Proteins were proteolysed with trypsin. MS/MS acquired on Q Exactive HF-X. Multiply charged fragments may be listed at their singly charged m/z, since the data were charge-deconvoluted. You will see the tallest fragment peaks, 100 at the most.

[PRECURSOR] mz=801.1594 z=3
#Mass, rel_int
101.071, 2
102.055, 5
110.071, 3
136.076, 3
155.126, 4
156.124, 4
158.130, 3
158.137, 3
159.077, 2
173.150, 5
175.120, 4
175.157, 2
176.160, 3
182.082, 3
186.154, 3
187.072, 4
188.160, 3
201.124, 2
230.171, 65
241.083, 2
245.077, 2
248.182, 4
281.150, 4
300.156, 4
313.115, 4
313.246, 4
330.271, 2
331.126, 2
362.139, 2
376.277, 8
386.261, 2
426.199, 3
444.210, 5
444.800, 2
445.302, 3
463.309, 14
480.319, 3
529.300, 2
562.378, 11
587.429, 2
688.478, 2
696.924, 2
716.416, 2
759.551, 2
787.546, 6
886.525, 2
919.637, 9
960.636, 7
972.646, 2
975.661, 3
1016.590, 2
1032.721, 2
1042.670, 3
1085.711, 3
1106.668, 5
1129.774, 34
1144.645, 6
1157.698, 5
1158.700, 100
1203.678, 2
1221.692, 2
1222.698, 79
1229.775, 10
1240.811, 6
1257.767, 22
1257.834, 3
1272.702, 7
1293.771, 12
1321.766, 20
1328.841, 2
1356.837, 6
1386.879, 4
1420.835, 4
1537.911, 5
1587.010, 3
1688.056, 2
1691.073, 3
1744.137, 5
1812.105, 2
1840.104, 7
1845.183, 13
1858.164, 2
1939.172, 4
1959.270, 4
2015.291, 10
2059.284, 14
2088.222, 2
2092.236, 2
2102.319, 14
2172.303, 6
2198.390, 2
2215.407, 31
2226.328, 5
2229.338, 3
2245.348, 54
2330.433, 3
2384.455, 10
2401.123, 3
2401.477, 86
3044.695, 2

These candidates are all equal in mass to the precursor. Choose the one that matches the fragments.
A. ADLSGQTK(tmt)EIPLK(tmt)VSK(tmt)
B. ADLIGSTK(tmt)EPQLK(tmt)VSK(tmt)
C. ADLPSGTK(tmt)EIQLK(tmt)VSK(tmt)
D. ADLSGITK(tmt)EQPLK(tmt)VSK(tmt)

Option D, ADLSGITK(tmt)EQPLK(tmt)VSK(tmt).

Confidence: 99%
Ions assigned: y1 at 376.28, y2 at 463.31, y3 at 562.38, y4 at 919.64, y5 at 1032.72, y6 at 1129.77, y7 at 1257.83, y8 at 1386.88, y9 at 1744.14, y10 at 1845.18, y12 at 2015.29, y13 at 2102.32, y14 at 2215.41, y15 at 2330.43, b2 at 187.07, b3 at 300.16, b5 at 444.21, b9 at 1144.65, b10 at 1272.70, b13 at 1840.10, b14 at 1939.17, y2-H2O at 445.30, y7-NH3 at 1240.81, y14-NH3 at 2198.39, b5-H2O at 426.20, a2 at 159.08, a13 at 1812.11, precursor at 2401.48, internal-TK(tmt)EQ at 716.42, Q immonium at 101.07, E immonium at 102.06, tag ion at 230.17